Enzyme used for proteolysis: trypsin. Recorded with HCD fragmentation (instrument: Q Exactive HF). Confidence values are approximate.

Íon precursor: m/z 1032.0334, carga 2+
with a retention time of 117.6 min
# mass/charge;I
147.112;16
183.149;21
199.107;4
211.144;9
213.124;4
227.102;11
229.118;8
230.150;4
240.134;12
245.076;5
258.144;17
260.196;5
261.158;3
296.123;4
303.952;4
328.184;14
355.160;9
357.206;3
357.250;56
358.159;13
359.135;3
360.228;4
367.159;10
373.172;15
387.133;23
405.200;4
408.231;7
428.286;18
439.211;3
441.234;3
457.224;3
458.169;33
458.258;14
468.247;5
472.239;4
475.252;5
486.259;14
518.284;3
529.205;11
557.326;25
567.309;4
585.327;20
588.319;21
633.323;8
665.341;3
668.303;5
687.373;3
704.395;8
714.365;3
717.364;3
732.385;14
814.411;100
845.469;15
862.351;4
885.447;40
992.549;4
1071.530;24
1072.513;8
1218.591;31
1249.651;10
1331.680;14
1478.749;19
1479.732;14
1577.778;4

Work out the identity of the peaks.
ion	m/z
y1+	147.112
y2+	260.196
y3+	357.250
y4+	428.286
y5+	588.319
y6+	717.364
y7+	814.411
y8+	885.447
y9+	1071.530
y10+	1218.591
y11+	1331.680
y12+	1478.749
b2+	258.144
b3+	373.172
b4+	486.259
b5+	585.327
b6+	732.385
b7+	845.469
b8+	992.549
b10+	1249.651
b2-H2O+	240.134
b3-H2O+	355.160
b4-H2O+	468.247
b5-H2O+	567.309
b11-NH3++	665.341
a2+	230.150
a4+	458.258
a5+	557.326
a6+	704.395
internal PL-CO	183.149
internal PE-CO	199.107
internal PL	211.144
internal PE	227.102
internal DL	229.118
internal ED	245.076
internal FI	261.158
internal DLV	328.184
internal EDL	358.159
internal LVF	360.228
internal PEC(+57.02)	387.133
internal FIF	408.231
internal APEC(+57.02)	458.169
internal DLVF	475.252
internal PEC(+57.02)APL	668.303

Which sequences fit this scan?
KEDLVFIFWAPEC(+57.02)APLK (confidence 0.99)

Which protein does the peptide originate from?
ADF-H domain-containing protein (MANF, A0ABI7ZQ15), residues 140 to 156.